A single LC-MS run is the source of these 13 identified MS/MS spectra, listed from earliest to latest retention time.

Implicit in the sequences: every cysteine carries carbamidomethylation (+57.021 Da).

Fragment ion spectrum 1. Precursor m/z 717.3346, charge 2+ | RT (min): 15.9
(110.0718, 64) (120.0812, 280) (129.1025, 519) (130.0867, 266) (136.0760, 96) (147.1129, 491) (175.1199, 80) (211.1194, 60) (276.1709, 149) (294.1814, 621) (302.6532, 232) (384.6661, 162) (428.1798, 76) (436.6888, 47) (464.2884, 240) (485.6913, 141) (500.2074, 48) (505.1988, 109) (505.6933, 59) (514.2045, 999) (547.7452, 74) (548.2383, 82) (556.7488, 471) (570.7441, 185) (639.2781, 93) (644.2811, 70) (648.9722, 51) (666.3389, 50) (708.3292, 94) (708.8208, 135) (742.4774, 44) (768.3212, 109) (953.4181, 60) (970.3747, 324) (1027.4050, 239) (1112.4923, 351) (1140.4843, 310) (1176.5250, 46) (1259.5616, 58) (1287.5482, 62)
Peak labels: 514.2045 b9^2, 294.1814 y2, 129.1025 y1-H2O, 147.1129 y1, 1112.4923 a10, 970.3747 b8, 1140.4843 b10, 120.0812 F immonium, 130.0867 y1-NH3, 464.2884 y4, 1027.4050 b9, 570.7441 b10^2, 384.6661 b6^2, 276.1709 y2-H2O, 485.6913 b8^2, 708.8208 p-NH3^2, 768.3212 b6, 505.1988 b9-H2O^2, 708.3292 p-H2O^2, 639.2781 b5, 428.1798 b7^2, 644.2811 b11^2, 110.0718 H immonium, 1287.5482 b11, 211.1194 b2-NH3, 505.6933 b9-NH3^2, 1259.5616 a11, 666.3389 y6
Best candidate: ARCNHESDGIFK (0.99)

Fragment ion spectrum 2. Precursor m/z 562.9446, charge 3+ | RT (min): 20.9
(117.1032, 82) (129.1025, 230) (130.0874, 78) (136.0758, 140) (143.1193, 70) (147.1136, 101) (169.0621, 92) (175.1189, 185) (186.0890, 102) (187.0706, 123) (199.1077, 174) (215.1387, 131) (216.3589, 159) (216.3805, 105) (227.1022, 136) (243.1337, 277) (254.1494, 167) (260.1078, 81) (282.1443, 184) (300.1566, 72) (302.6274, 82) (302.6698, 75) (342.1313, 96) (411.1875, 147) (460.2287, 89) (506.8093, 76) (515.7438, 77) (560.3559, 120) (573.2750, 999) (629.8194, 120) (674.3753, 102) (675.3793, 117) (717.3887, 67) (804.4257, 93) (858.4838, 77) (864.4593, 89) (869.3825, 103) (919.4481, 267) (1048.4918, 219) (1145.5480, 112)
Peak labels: 573.2750 y9^2, 243.1337 int LE, 919.4481 y7, 1048.4918 y8, 175.1189 y1, 282.1443 b3-H2O, 199.1077 int PE-CO, 411.1875 b4-H2O, 227.1022 int PE, 215.1387 int LE-CO, 187.0706 b2, 560.3559 y4, 629.8194 y10^2, 675.3793 y5, 1145.5480 y9, 342.1313 int PED, 804.4257 y6, 169.0621 b2-H2O, 460.2287 y7^2, 515.7438 y8-H2O^2, 300.1566 b3
Best candidate: EGLELPEDEDEKKR (0.99)

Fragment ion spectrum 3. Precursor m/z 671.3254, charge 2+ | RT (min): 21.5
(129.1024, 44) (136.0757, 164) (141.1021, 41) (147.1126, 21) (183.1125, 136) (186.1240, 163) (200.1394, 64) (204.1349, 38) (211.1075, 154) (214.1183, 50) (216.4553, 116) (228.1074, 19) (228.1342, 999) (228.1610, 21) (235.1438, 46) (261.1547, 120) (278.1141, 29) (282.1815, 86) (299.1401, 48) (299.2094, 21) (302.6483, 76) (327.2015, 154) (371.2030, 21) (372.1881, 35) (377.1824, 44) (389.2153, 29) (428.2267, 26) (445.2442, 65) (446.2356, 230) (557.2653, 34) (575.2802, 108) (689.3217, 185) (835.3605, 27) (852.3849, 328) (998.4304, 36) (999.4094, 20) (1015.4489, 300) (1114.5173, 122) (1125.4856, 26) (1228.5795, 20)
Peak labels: 228.1342 b2, 852.3849 y8, 1015.4489 y9, 446.2356 y5, 689.3217 y7, 136.0757 Y immonium, 186.1240 y2-H2O, 327.2015 b3, 211.1075 b2-NH3, 1114.5173 y10, 261.1547 y3, 575.2802 y6, 200.1394 a2, 214.1183 int NV, 377.1824 int NVY, 129.1024 y1-H2O, 204.1349 y2, 998.4304 y9-NH3, 372.1881 y4-NH3, 557.2653 y6-H2O, 389.2153 y4, 278.1141 int YN, 835.3605 y8-NH3, 299.2094 a3, 371.2030 y4-H2O, 147.1126 y1
Best candidate: INVYYNEGQGGK (0.99)

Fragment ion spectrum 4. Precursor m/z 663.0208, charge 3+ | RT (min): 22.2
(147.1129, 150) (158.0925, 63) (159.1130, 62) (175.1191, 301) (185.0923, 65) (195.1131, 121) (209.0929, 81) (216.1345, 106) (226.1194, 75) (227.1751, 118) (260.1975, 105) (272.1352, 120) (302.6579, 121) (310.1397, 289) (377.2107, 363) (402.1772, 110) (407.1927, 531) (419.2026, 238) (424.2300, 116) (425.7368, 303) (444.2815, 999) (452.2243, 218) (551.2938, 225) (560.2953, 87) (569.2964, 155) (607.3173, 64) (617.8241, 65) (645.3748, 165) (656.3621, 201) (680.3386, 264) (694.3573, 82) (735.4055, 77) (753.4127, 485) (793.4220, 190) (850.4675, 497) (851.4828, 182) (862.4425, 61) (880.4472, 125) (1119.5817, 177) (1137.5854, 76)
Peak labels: 444.2815 y4, 407.1927 int PPPD, 850.4675 y8, 753.4127 y7, 377.2107 y7^2, 425.7368 y8^2, 310.1397 int PPD, 680.3386 b7, 551.2938 b6, 452.2243 b5, 656.3621 y6, 793.4220 b8, 1119.5817 b11-H2O, 569.2964 b11^2, 147.1129 y1, 880.4472 b9, 195.1131 int PP, 424.2300 a5, 216.1345 a3, 260.1975 y2, 560.2953 b11-H2O^2, 735.4055 y7-H2O, 1137.5854 b11, 226.1194 b3-H2O, 617.8241 b12^2, 185.0923 int PS, 159.1130 a2, 862.4425 b9-H2O
Best candidate: VSGAHVEISKEPPPDPSIK (0.99)

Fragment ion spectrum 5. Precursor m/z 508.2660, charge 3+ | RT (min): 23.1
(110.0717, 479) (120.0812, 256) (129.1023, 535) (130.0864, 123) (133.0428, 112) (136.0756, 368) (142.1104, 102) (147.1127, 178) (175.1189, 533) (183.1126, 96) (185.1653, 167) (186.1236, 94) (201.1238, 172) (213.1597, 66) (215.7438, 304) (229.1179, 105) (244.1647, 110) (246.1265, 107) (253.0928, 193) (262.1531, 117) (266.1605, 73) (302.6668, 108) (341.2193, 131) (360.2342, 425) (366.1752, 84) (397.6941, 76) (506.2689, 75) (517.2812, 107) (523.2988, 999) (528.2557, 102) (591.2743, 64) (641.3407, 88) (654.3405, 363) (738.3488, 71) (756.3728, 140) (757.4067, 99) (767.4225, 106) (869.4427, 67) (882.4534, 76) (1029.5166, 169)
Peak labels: 523.2988 y4, 175.1189 y1, 110.0717 H immonium, 360.2342 y3, 136.0756 Y immonium, 654.3405 y5, 120.0812 F immonium, 253.0928 int DH, 201.1238 a2, 1029.5166 y8, 756.3728 b6, 262.1531 y4^2, 767.4225 y6, 229.1179 b2, 528.2557 int DHKF, 186.1236 int GK, 641.3407 b5, 366.1752 b3, 882.4534 y7, 506.2689 y4-NH3, 266.1605 int HK, 738.3488 b6-H2O, 869.4427 b7
Best candidate: LDHKFDLMYGKR (0.99)

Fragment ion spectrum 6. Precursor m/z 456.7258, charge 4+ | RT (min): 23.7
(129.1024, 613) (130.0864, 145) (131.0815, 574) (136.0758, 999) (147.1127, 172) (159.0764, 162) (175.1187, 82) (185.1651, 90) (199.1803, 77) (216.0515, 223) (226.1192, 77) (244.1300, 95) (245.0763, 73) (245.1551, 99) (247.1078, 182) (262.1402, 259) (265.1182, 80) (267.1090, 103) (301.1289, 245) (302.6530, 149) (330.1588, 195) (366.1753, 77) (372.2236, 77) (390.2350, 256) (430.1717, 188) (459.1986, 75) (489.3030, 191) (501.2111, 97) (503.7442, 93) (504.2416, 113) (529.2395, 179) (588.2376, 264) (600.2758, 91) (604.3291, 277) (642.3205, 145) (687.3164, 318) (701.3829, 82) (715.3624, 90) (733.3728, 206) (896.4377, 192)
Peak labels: 136.0758 Y immonium, 129.1024 y1-H2O, 131.0815 a2, 687.3164 b6, 604.3291 y5, 588.2376 b5, 262.1402 y2, 390.2350 y3, 301.1289 int YH, 733.3728 y6, 896.4377 y7, 489.3030 y4, 430.1717 int YHE, 529.2395 int YHEV, 147.1127 y1, 159.0764 b2, 130.0864 y1-NH3, 504.2416 y8-NH3^2, 267.1090 int HE, 245.1551 y4^2, 501.2111 int AYHE, 244.1300 y2-H2O, 503.7442 y8-H2O^2, 715.3624 y6-H2O, 366.1753 int HEV, 372.2236 y3-H2O, 459.1986 b4, 245.0763 int ED
Best candidate: SAYHEVLQYEDVKDK (0.99)

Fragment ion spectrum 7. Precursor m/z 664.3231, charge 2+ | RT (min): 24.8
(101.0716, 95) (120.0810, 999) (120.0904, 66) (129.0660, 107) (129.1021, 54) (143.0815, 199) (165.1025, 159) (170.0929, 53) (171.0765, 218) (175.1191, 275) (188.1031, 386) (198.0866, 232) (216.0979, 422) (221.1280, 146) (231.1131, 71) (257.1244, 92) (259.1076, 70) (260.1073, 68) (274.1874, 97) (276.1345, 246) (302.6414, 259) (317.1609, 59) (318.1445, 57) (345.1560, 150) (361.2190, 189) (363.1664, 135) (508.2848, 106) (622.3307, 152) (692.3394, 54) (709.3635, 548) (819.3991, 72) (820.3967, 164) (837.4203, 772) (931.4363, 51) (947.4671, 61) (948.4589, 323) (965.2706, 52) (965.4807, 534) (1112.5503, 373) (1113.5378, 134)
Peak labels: 120.0810 F immonium, 837.4203 y7, 709.3635 y6, 965.4807 y8, 216.0979 b2, 188.1031 a2, 1112.5503 y9, 948.4589 y8-NH3, 175.1191 y1, 276.1345 int FQ, 198.0866 b2-H2O, 361.2190 y3, 820.3967 y7-NH3, 622.3307 y5, 345.1560 b3-H2O, 363.1664 b3, 508.2848 y4, 274.1874 y2, 101.0716 Q immonium, 257.1244 int QQ, 947.4671 y8-H2O, 692.3394 y6-NH3
Best candidate: NTFQQSNFSVR (0.99)

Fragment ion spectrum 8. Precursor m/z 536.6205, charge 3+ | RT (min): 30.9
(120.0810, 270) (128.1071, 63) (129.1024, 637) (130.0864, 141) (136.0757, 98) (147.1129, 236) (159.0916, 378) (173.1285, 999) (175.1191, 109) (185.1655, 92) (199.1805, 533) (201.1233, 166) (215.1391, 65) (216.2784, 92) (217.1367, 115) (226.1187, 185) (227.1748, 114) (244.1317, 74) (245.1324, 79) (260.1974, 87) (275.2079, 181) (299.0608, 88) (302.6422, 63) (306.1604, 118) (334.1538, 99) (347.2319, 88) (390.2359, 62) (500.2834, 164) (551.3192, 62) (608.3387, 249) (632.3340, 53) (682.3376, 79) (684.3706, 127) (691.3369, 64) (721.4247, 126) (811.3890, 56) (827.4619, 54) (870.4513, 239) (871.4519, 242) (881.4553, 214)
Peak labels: 129.1024 y1-H2O, 199.1805 a2, 120.0810 F immonium, 608.3387 y6, 147.1129 y1, 881.4553 y8, 130.0864 y1-NH3, 721.4247 y7, 227.1748 b2, 347.2319 y3, 260.1974 y2, 682.3376 y12-H2O^2, 691.3369 y12^2, 551.3192 y5
Best candidate: LLEENKCLGGFSLK (0.99)

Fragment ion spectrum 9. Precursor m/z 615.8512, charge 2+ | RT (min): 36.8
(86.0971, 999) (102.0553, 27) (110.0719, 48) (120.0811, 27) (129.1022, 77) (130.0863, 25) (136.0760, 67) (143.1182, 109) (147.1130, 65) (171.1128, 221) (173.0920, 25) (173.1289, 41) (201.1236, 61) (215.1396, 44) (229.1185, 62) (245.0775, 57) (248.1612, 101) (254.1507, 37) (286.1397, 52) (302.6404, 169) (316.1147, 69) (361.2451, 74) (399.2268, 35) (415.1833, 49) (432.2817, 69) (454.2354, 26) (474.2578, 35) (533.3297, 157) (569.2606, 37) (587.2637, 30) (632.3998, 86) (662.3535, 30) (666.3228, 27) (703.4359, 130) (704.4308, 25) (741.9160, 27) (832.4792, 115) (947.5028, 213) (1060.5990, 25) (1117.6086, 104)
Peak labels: 86.0971 L/I immonium, 171.1128 b2, 947.5028 y9, 533.3297 y5, 703.4359 y7, 832.4792 y8, 143.1182 a2, 1117.6086 y11, 248.1612 y2, 632.3998 y6, 129.1022 y1-H2O, 361.2451 y3, 316.1147 int DEA, 432.2817 y4, 147.1130 y1, 229.1185 int LD, 201.1236 int VT, 245.0775 int DE, 286.1397 int GLD, 415.1833 int GLDE, 215.1396 int LT, 173.1289 int VT-CO, 474.2578 y9^2, 399.2268 b4, 102.0553 E immonium, 1060.5990 y10, 130.0863 y1-NH3, 173.0920 int TA
Best candidate: IGLDEAVTALTK (0.99)

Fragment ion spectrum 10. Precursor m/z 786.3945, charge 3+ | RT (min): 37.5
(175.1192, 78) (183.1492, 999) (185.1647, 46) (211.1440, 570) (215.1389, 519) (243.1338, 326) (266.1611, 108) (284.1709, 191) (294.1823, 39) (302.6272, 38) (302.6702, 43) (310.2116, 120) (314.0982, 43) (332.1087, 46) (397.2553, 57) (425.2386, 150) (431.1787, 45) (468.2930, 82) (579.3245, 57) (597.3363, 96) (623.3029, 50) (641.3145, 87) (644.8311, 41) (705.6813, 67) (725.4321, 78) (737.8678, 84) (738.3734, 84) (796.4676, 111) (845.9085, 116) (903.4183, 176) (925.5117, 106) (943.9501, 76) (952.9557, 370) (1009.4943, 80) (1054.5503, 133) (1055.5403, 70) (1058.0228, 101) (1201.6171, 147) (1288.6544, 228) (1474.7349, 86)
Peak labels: 183.1492 int PI-CO, 211.1440 int PI, 215.1389 a2, 952.9557 y16^2, 243.1338 b2, 1288.6544 y11, 284.1709 y2, 903.4183 y15^2, 425.2386 int PIVD, 1201.6171 y10, 1054.5503 y9, 310.2116 int PIV, 845.9085 y14^2, 796.4676 y7, 266.1611 y2-H2O, 925.5117 y8, 1058.0228 y18^2, 597.3363 y5, 641.3145 int PIVDSE, 1474.7349 y12, 738.3734 y12^2 isotope, 737.8678 y12^2, 468.2930 y4, 1009.4943 y17^2, 725.4321 y6, 943.9501 y16-H2O^2, 705.6813 y18^3, 397.2553 y3, 579.3245 y5-H2O, 332.1087 int DSE, 431.1787 int VDSE, 314.0982 int DSE-H2O, 644.8311 y11^2
Best candidate: IEPIVDSEWSFEEAKEALHK (0.99)

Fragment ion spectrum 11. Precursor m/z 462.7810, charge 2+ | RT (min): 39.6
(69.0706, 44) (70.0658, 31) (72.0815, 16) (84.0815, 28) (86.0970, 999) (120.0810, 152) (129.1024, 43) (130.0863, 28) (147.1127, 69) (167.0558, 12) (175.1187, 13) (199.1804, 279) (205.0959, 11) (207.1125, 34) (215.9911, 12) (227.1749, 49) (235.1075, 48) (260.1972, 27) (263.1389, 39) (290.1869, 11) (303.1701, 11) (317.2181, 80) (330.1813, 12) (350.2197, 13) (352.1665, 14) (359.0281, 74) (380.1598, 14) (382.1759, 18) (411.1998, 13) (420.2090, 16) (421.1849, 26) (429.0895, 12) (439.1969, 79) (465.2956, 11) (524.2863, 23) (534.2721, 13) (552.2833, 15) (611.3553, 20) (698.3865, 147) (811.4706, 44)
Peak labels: 86.0970 L/I immonium, 199.1804 a2, 120.0810 F immonium, 698.3865 y6, 317.2181 y3, 439.1969 int SFFG, 147.1127 y1, 227.1749 b2, 235.1075 int SF, 811.4706 y7, 129.1024 y1-H2O, 207.1125 int SF-CO, 84.0815 K-NH3 immonium, 130.0863 y1-NH3, 260.1972 y2, 611.3553 y5, 382.1759 int SFF, 352.1665 int FFG, 205.0959 int FG
Best candidate: ILSFFGIK (0.99)

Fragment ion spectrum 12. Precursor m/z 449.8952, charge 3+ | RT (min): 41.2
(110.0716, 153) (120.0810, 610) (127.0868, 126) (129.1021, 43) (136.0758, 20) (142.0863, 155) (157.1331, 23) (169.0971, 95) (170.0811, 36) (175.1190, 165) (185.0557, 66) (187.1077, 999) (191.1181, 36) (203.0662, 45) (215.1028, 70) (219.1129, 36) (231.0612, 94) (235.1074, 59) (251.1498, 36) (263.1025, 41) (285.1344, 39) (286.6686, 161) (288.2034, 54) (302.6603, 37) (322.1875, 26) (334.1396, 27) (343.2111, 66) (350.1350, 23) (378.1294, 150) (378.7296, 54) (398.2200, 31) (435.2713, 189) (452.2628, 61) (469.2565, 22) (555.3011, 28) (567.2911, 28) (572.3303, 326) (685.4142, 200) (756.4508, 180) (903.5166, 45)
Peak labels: 187.1077 a2, 120.0810 F immonium, 572.3303 y4, 685.4142 y5, 435.2713 y3, 756.4508 y6, 175.1190 y1, 286.6686 y4^2, 110.0716 H immonium, 378.1294 int DDF, 231.0612 int DD, 215.1028 b2, 343.2111 y5^2, 452.2628 y7^2, 235.1074 int DF-CO, 378.7296 y6^2, 288.2034 y2, 203.0662 int DD-CO, 903.5166 y7, 263.1025 int DF, 285.1344 int HF, 191.1181 int FA-CO, 219.1129 int FA, 251.1498 int LH, 398.2200 int LHF, 555.3011 y4-NH3, 567.2911 y9^2, 334.1396 int DFA, 322.1875 int ALH, 469.2565 int FALH
Best candidate: DVDDFALHFLR (0.99)

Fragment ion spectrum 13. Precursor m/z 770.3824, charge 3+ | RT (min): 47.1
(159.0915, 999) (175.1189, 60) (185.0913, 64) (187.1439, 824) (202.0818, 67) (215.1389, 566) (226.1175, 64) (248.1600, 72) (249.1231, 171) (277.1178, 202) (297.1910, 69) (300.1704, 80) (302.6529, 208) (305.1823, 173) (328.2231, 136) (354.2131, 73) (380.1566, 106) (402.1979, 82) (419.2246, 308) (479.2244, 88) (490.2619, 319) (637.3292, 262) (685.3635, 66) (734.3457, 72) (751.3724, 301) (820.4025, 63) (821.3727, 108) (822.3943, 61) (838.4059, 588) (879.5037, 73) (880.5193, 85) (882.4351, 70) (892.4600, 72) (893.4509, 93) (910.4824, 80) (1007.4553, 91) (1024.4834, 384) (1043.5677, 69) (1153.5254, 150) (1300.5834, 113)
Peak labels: 159.0915 W immonium, 187.1439 a2, 838.4059 y8, 215.1389 b2, 1024.4834 y9, 490.2619 y5, 419.2246 y4, 751.3724 y7, 637.3292 y6, 277.1178 int FE, 305.1823 y3, 249.1231 int FE-CO, 1153.5254 y10, 328.2231 b3, 1300.5834 y11, 821.3727 y8-NH3, 893.4509 b9-NH3, 1007.4553 y9-NH3, 402.1979 y4-NH3, 300.1704 int IW, 910.4824 b9, 248.1600 y2, 734.3457 y7-NH3, 892.4600 b9-H2O, 202.0818 int SN, 685.3635 b6, 226.1175 int GPA
Best candidate: TIIWNGPAGVFEWSNFANGTK (0.99)

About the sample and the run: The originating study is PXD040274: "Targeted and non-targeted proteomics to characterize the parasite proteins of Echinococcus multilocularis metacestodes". The sample comes from Echinococcus multilocularis. Sample conditions: material: metacestode vesicle tissue; method: nanoLC C18, Q Exactive, data-dependent label-free. The sample was digested using trypsin. Precursors were fragmented using HCD.